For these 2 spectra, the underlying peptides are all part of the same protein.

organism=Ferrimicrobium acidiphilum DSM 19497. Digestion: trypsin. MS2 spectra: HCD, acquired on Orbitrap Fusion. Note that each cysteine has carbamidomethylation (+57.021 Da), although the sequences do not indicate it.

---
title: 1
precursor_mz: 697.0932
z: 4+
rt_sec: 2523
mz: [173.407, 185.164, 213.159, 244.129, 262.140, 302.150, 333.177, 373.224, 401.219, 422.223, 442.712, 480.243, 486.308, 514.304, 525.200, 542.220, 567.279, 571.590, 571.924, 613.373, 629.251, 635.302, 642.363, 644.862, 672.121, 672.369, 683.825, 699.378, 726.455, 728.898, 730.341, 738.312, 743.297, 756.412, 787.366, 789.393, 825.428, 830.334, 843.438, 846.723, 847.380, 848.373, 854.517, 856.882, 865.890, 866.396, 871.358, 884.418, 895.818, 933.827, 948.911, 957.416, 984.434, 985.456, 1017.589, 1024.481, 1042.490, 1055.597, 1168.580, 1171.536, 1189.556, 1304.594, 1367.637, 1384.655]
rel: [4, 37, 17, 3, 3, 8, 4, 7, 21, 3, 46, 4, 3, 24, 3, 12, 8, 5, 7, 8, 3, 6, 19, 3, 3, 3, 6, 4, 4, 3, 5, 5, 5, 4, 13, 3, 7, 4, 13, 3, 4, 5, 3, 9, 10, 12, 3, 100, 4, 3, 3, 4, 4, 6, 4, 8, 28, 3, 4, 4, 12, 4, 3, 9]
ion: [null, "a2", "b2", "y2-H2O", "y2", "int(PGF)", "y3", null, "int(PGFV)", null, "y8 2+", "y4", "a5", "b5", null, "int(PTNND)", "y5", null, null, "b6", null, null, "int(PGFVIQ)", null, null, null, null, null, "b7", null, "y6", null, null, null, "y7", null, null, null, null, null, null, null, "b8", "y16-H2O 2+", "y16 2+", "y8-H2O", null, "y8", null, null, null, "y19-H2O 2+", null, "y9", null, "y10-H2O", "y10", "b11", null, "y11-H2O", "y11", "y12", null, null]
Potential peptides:
1. VIPGFVIQGGSPTNNDFGTPGYSFADK - 99%

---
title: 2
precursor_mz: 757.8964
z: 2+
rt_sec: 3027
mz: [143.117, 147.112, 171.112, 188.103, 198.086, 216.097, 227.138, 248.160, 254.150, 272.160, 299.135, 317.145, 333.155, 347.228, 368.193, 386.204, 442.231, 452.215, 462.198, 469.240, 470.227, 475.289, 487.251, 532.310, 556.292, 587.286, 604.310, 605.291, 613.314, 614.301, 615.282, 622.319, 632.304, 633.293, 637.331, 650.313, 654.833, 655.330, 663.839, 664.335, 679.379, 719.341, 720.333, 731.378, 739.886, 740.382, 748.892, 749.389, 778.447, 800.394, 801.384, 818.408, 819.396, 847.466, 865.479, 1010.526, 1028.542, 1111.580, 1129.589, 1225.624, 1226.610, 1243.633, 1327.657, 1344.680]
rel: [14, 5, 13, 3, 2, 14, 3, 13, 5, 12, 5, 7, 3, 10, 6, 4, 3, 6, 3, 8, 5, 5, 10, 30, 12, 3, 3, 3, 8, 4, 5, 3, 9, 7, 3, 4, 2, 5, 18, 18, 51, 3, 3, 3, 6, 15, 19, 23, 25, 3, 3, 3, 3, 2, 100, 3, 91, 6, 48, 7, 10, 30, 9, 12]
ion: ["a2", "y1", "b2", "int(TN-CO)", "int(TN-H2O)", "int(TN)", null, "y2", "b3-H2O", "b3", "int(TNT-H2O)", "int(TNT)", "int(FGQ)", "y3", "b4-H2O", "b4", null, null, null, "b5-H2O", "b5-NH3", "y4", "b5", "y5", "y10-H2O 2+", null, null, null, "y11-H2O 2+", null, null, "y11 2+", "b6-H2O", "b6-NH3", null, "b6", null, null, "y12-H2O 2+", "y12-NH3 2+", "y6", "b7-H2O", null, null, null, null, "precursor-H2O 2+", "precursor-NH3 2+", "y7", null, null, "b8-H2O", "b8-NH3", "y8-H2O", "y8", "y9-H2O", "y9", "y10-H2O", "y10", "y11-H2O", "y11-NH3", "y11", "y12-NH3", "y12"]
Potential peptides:
1. GLTNTYSVFGQVTK - 99%

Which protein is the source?
Peptidyl-prolyl cis-trans isomerase (cypB, A0A0D8FTG1).

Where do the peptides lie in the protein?
VIPGFVIQGGSPTNNDFGTPGYSFADK (151-177), GLTNTYSVFGQVTK (215-228).

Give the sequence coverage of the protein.
Out of 264 residues, 41; that is 16%.